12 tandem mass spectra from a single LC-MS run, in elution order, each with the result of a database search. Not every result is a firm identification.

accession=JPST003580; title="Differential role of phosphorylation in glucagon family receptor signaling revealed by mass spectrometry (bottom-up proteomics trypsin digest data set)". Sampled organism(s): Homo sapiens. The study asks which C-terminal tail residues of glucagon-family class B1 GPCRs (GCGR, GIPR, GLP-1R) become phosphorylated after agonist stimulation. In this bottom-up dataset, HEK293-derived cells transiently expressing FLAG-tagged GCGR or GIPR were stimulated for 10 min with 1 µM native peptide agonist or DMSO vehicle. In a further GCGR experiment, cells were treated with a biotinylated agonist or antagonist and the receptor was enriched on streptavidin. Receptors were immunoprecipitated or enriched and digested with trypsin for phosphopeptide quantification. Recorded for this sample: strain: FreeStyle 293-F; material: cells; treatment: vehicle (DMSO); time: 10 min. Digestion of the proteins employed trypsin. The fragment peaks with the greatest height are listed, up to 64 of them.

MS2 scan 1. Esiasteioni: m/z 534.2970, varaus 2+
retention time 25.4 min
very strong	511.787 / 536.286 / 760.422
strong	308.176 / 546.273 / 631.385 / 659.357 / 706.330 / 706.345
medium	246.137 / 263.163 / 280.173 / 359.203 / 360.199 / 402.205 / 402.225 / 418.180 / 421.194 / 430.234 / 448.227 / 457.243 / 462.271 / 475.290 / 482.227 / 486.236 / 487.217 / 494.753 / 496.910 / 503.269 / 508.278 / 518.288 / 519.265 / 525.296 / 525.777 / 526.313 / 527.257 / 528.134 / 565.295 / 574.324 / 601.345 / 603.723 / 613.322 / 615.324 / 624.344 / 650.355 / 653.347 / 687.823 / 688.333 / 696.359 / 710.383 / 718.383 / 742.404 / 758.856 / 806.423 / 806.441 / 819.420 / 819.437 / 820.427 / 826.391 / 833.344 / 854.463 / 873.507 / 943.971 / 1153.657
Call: [Carbamidomethyl]-HLEVISGQK
Conf.: 0.50
Other possibilities: H[Carbamidomethyl]LEVISGQK, 0.40
Same sequence; the site is what is uncertain.
Fragment annotation (first sequence): 631.385 y6 | 760.422 y7 | 873.507 y8 | 308.176 b2 | 536.286 b4 | 402.205 y4-NH3 | 742.404 y7-H2O | 718.383 b6-H2O | 280.173 a2 | 525.296 precursor-H2O 2+ | 525.777 precursor-NH3 2+

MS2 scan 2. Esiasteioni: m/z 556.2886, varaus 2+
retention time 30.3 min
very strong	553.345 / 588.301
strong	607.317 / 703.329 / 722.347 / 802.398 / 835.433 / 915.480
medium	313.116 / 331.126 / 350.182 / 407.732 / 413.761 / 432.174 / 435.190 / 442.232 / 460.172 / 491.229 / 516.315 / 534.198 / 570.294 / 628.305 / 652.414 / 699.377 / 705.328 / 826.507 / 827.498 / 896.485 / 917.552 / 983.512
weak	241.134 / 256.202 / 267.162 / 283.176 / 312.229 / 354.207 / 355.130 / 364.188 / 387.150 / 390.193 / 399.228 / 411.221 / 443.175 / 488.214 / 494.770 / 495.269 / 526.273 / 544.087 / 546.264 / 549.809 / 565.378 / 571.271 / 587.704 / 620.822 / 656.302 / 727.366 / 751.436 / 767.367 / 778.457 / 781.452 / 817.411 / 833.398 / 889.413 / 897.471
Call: [Carbamidomethyl]-ASDEVPLAPR
Conf.: 0.85
Fragment annotation: 553.345 y5 | 652.414 y6 | 781.452 y7 | 896.485 y8 | 983.512 y9 | 331.126 b3 | 460.172 b4 | 656.302 b6 | 313.116 b3-H2O | 432.174 a4

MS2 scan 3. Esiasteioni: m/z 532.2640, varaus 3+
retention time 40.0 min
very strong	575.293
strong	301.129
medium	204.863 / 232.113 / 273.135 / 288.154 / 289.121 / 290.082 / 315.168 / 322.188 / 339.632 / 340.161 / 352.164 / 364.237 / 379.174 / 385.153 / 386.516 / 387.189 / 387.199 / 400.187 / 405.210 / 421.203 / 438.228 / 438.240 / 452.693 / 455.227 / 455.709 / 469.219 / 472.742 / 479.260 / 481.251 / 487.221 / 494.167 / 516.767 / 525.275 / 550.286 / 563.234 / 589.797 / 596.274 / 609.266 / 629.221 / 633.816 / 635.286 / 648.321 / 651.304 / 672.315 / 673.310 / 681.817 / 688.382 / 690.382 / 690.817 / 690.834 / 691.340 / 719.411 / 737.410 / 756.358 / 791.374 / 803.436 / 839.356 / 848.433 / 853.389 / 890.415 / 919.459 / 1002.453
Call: [Carbamidomethyl]-DKADFC[Carbamidomethyl]IIHYAGK
Conf.: 0.30
Other possibilities: DKAD[Carbamidomethyl]FC[Carbamidomethyl]IIHYAGK, 0.05
Same sequence; the site is what is uncertain.
Fragment annotation (first sequence): 438.240 y4 | 575.293 y5 | 288.154 y5 2+ | 688.382 y6 | 481.251 y8 2+ | 487.221 b4 | 421.203 y4-NH3 | 472.742 y8-NH3 2+ | 315.168 internal KAD | 364.237 internal IIH

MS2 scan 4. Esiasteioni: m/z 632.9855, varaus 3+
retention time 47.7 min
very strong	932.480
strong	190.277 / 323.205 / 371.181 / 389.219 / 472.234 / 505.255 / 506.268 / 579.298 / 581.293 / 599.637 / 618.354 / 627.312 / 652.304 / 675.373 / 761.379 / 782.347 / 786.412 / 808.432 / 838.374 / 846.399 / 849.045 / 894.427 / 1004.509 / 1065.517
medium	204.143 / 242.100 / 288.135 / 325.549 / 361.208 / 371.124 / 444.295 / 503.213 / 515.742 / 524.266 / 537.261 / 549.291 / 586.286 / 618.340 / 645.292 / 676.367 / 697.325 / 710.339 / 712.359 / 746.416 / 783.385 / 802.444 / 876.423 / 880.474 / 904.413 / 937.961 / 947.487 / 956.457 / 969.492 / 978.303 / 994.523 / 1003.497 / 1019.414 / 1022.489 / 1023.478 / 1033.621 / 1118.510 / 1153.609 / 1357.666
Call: HSQAVEELAE[Carbamidomethyl]QLEQTK
Conf.: 0.35
Fragment annotation: 505.255 y4 | 618.340 y5 | 746.416 y6 | 932.480 y7 | 1003.497 y8 | 652.304 b6 | 894.427 b8 | 1357.666 y11-NH3 | 876.423 b8-H2O | 627.312 precursor-NH3 3+ | 472.234 internal LEQT

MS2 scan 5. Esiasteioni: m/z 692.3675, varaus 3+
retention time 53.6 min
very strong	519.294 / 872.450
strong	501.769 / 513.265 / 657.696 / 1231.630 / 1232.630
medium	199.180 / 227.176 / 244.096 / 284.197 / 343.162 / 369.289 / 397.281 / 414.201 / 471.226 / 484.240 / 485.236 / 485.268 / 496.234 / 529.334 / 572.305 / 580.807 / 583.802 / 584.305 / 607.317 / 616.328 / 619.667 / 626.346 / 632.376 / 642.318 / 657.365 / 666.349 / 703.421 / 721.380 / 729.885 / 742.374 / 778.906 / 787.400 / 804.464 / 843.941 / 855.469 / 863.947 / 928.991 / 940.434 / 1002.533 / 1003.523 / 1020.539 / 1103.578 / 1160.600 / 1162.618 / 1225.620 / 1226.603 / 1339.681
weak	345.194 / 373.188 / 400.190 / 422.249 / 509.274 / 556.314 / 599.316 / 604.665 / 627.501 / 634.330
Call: IIGLDQVAGM[Carbamidomethyl]SETALPGAFK
Conf.: 0.20
Other possibilities: [Carbamidomethyl]-IIGLDQVAGMSETALPGAFK, 0.10; IIGLD[Carbamidomethyl]QVAGMSETALPGAFK, 0.10
Same sequence; the site is what is uncertain.
Fragment annotation (first sequence): 519.294 y5 | 632.376 y6 | 703.421 y7 | 804.464 y8 | 1020.539 y10 | 227.176 b2 | 284.197 b3 | 397.281 b4 | 1002.533 y10-H2O | 1003.523 y10-NH3 | 501.769 y10-H2O 2+ | 199.180 a2 | 369.289 a4 | 343.162 internal DQV | 373.188 internal PGAF | 414.201 internal GLDQ

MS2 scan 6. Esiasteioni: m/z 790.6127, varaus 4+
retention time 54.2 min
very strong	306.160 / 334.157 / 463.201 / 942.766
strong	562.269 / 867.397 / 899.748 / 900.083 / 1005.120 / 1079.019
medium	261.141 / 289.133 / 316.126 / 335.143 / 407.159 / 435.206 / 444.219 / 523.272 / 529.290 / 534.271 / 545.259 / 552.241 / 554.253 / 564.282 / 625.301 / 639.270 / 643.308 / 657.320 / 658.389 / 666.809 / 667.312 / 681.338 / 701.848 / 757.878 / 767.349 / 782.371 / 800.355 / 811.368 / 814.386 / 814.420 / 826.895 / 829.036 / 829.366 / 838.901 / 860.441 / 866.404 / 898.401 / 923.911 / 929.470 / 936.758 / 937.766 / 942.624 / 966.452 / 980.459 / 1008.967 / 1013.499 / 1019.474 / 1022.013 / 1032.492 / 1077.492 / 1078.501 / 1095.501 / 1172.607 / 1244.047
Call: FWEVISDEHGIDPTGSYH[Carbamidomethyl]GDSDLQLER
Conf.: 0.65
Other possibilities: FWEVISDEHGIDPTGSYHGD[Carbamidomethyl]SDLQLER, 0.05
Same sequence; the site is what is uncertain.
Fragment annotation (first sequence): 658.389 y5 | 860.441 y7 | 1032.492 y9 | 767.349 y13 2+ | 866.404 y15 2+ | 923.911 y16 2+ | 980.459 y17 2+ | 1008.967 y18 2+ | 1077.492 y19 2+ | 829.036 y22 3+ | 899.748 y24 3+ | 942.766 y25 3+ | 334.157 b2 | 463.201 b3 | 562.269 b4 | 657.320 b11 2+ | 306.160 a2 | 435.206 a3 | 534.271 a4 | 829.366 y22 3+ iso1 | 900.083 y24 3+ iso1

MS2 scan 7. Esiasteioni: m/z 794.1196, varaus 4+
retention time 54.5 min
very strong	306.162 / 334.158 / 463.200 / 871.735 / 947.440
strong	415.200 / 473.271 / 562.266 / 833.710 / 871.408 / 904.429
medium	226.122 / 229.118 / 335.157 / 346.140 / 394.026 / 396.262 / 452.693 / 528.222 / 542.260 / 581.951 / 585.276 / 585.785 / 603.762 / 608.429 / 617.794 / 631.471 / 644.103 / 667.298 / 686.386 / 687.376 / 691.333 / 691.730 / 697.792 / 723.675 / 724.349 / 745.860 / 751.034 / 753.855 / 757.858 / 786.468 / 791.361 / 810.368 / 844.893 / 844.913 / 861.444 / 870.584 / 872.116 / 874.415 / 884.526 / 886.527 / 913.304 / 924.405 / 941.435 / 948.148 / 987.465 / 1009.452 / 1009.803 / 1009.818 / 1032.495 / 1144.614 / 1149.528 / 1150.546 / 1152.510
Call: FWEVISDEH[Carbamidomethyl]GIDPTGTYHGDSDLQLER
Conf.: 0.25
Other possibilities: FWEVISD[Carbamidomethyl]EHGIDPTGTYHGDSDLQLER, 0.05; FWEVISDE[Carbamidomethyl]HGIDPTGTYHGDSDLQLER, 0.05
Same sequence; the site is what is uncertain.
Fragment annotation (first sequence): 1032.495 y9 | 585.276 y10 2+ | 745.860 y13 2+ | 844.893 y15 2+ | 987.465 y18 2+ | 833.710 y22 3+ | 871.408 y23 3+ | 904.429 y24 3+ | 947.440 y25 3+ | 1009.452 y26 3+ | 334.158 b2 | 463.200 b3 | 562.266 b4 | 1152.510 y10-NH3 | 306.162 a2 | 229.118 internal EV | 415.200 internal WEV | 871.735 y23 3+ iso1

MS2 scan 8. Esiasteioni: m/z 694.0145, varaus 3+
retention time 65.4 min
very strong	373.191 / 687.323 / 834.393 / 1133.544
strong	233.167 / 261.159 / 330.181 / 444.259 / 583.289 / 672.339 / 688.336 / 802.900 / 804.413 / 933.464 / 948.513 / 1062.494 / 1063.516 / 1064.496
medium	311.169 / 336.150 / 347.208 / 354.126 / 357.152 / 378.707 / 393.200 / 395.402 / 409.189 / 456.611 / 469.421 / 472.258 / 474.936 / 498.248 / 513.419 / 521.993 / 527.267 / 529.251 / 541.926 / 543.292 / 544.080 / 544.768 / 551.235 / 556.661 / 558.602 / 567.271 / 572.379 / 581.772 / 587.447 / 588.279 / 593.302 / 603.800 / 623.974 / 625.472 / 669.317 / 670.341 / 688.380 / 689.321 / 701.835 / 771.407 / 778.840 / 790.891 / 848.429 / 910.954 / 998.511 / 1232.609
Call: FLSQPFQVAEVFTGH[Carbamidomethyl]MGK
Conf.: 0.55
Other possibilities: FLSQPFQVAEVFTGHM[Carbamidomethyl]GK, 0.15
Same sequence; the site is what is uncertain.
Fragment annotation (first sequence): 529.251 y4 | 687.323 y6 | 834.393 y7 | 933.464 y8 | 1062.494 y9 | 1133.544 y10 | 567.271 y10 2+ | 1232.609 y11 | 802.900 y14 2+ | 261.159 b2 | 848.429 b7 | 669.317 y6-H2O | 409.189 y7-NH3 2+ | 330.181 b3-H2O | 233.167 a2 | 688.336 precursor-NH3 3+ | 472.258 internal PFQV | 543.292 internal PFQVA | 672.339 internal PFQVAE

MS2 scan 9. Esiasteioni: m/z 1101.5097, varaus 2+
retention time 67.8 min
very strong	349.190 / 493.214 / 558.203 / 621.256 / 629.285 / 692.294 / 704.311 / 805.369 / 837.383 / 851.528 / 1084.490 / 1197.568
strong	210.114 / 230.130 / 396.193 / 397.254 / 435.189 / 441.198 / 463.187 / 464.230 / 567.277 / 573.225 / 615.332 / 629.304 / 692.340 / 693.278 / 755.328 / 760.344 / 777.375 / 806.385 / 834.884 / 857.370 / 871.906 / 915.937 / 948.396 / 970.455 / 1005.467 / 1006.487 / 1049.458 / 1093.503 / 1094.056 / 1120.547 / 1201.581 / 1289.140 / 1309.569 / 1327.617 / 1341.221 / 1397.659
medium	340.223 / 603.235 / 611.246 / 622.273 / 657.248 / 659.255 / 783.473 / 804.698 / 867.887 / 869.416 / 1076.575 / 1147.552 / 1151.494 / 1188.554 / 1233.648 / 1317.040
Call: TAFDE[Carbamidomethyl]AIAELDTLNEDSYK
Conf.: 0.20
Other possibilities: [Carbamidomethyl]-TAFDEAIAELDTLNEDSYK, 0.15
Same sequence; the site is what is uncertain.
Fragment annotation (first sequence): 755.328 y6 | 1084.490 y9 | 1197.568 y10 | 1397.659 y12 | 435.189 b4 | 621.256 b5 | 692.294 b6 | 805.369 b7 | 1005.467 b9 | 1309.569 y11-NH3 | 1006.487 y17-H2O 2+ | 603.235 b5-H2O

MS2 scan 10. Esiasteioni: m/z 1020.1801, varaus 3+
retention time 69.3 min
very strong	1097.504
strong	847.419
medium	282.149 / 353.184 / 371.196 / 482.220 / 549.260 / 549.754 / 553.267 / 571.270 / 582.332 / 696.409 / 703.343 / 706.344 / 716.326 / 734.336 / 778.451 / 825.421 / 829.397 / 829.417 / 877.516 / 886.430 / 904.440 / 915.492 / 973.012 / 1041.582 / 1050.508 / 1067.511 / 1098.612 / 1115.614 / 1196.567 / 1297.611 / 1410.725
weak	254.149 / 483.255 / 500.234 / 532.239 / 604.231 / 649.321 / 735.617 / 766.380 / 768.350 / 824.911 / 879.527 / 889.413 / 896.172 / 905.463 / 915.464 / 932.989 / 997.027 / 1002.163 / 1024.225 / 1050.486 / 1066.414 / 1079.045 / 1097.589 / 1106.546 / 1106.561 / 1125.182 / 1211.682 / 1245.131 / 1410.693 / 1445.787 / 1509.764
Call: [Carbamidomethyl]-EIAEAYLGYPVTNAVITVPAYFNDSQR
Conf.: 0.35
Fragment annotation: 1097.504 y9 | 549.260 y9 2+ | 1196.567 y10 | 1297.611 y11 | 649.321 y11 2+ | 1410.693 y12 | 1509.764 y13 | 1106.561 y20 2+ | 371.196 b3 | 500.234 b4 | 571.270 b5 | 734.336 b6 | 847.419 b7 | 904.440 b8 | 1067.511 b9 | 282.149 b2-H2O | 353.184 b3-H2O | 482.220 b4-H2O | 553.267 b5-H2O | 716.326 b6-H2O | 829.417 b7-H2O | 886.430 b8-H2O | 706.344 a6 | 483.255 internal PVTNA

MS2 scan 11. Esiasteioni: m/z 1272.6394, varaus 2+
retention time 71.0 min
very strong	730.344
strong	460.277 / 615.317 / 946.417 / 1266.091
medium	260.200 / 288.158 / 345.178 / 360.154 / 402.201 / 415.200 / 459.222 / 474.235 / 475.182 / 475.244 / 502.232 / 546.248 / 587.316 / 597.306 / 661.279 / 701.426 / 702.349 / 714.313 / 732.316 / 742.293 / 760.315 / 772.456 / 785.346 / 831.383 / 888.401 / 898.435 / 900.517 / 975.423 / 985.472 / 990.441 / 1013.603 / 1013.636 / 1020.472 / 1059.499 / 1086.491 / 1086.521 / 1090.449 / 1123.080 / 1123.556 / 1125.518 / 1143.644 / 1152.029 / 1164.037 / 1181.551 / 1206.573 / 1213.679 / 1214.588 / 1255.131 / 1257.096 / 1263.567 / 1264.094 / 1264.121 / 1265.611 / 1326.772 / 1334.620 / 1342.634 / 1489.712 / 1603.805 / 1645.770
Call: [Carbamidomethyl]-LEGDSTDLSDQIAELQAQIAELK
Conf.: 0.65
Fragment annotation: 260.200 y2 | 460.277 y4 | 701.426 y6 | 772.456 y7 | 900.517 y8 | 1013.603 y9 | 1213.679 y11 | 1326.772 y12 | 1123.080 y21 2+ | 888.401 b8 | 975.423 b9 | 1090.449 b10 | 1264.121 precursor-NH3 2+

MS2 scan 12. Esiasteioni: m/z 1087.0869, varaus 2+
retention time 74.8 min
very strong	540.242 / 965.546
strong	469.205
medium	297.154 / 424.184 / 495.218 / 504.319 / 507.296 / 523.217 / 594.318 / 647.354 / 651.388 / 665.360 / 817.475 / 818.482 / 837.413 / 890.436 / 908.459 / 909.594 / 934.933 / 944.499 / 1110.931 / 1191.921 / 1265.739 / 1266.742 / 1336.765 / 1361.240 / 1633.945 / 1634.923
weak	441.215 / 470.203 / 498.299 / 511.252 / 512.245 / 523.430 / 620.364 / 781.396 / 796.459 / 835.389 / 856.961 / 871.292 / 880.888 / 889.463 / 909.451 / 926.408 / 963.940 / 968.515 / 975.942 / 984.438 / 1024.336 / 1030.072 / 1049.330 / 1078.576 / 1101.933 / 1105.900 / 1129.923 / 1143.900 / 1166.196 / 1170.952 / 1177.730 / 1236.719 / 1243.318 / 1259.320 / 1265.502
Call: [Carbamidomethyl]-GEPGAAPLSAPAFSLVFPFLK
Conf.: 0.40
Fragment annotation: 504.319 y4 | 651.388 y5 | 1265.739 y11 | 1336.765 y12 | 1633.945 y15 | 817.475 y15 2+ | 965.546 y19 2+ | 1030.072 y20 2+ | 469.205 b5 | 540.242 b6 | 837.413 b9 | 908.459 b10 | 890.436 b10-H2O | 512.245 a6 | 1078.576 precursor-NH3 2+ | 297.154 internal PGAA | 507.296 internal PGAAPL | 1266.742 y11 iso1